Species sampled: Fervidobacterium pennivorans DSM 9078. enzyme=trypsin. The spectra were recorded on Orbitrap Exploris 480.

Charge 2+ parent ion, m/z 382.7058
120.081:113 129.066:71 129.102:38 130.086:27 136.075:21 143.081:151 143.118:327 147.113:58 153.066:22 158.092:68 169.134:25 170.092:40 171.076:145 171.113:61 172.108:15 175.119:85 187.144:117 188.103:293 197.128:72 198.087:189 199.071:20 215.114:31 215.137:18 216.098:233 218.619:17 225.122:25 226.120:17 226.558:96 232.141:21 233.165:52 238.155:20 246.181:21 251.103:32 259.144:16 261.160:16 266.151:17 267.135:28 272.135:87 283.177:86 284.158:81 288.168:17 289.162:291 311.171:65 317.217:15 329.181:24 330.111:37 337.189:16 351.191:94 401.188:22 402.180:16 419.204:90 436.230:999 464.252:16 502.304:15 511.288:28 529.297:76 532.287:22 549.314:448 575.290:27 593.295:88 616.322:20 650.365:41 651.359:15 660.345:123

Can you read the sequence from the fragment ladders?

Precursor (2+) at m/z 382.7058: neutral mass 763.397 Da.

Start at 19.018 (water plus a proton) and follow the y series from the C-terminus:
y1 175.119: +156.101 = R
y2 232.141: +57.022 = G
y3 289.162: +57.021 = G
y4 436.230: +147.068 = F
y5 549.314: +113.084 = L/I
y6 650.365: +101.051 = T
Intact peptide (MH+) less the final y ion: 114.04 = N

Here is the b series, read from the N-terminus and starting from a proton (1.007):
b2 216.098: +215.091 = tentatively N + T, or Q + S, order unknown
b3 329.181: +113.083 = L/I

For the matched peptide, NTIFGGR, the calculated mass is 763.398 Da. Telling L from I takes more than these masses.

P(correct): 99%
Marked peaks:
436.23 y4
549.31 y5
188.10 a2
289.16 y3
216.10 b2
198.09 b2-H2O
187.14 internal TI-CO
120.08 immonium F
419.20 y4-NH3
272.14 y3-NH3
175.12 y1
197.13 internal TI-H2O
158.09 y1-NH3
311.17 b3-H2O
233.17 internal IF-CO
650.37 y6
215.11 y2-NH3
329.18 b3
532.29 y5-NH3
232.14 y2
199.07 b2-NH3
215.14 internal TI
218.62 y4 2+
261.16 internal IF